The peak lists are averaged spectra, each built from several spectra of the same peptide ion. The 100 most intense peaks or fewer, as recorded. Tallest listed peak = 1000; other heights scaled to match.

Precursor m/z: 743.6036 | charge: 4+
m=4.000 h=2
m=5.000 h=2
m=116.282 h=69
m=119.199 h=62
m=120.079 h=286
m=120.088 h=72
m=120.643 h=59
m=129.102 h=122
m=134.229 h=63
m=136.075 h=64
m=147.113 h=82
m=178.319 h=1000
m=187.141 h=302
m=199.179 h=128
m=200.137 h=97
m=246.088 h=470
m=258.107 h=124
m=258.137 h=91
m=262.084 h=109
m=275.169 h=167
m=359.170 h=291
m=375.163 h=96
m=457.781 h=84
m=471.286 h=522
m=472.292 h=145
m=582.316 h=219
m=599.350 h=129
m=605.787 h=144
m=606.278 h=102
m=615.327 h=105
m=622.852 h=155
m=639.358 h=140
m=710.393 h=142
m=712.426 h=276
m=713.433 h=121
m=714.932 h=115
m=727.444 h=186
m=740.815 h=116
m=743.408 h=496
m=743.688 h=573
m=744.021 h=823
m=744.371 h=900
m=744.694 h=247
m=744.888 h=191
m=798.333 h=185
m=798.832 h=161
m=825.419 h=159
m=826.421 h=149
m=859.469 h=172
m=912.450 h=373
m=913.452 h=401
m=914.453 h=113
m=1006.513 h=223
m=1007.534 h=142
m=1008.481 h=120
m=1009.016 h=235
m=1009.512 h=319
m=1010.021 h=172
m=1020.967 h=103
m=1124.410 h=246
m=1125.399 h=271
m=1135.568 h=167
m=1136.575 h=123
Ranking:
#1 MNIIN[Deamidated]GGEHADNNVDIQEFM[Oxidation]IQPVGAK, favoured
#2 MNIINGGEHADN[Deamidated]NVDIQEFM[Oxidation]IQPVGAK, outside chance
#3 MNIINGGEHADNN[Deamidated]VDIQEFM[Oxidation]IQPVGAK, outside chance
The site of the modification is ambiguous.
Protein match: Enolase (eno, P0A6P9)
Organism: Escherichia coli
Annotation, assuming the first: 120.08 = immonium F, 129.10 = y1-H2O, 147.11 = y1, 200.14 = y2-H2O, 246.09 = b2, 258.14 = y3-NH3, 275.17 = y3, 359.17 = b3, 471.29 = y5, 472.29 = y5 iso1, 582.32 = y6-NH3, 599.35 = y6, 712.43 = y7, 713.43 = y7 iso1, 740.82 = b14(2+), 798.33 = b15(2+), 798.83 = b15(2+) iso1, 859.47 = y8, 1006.51 = y9, 1007.53 = y9 iso1, 1135.57 = y10, 1136.58 = y10 iso1

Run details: Organism: Escherichia coli. Dissociation method: HCD.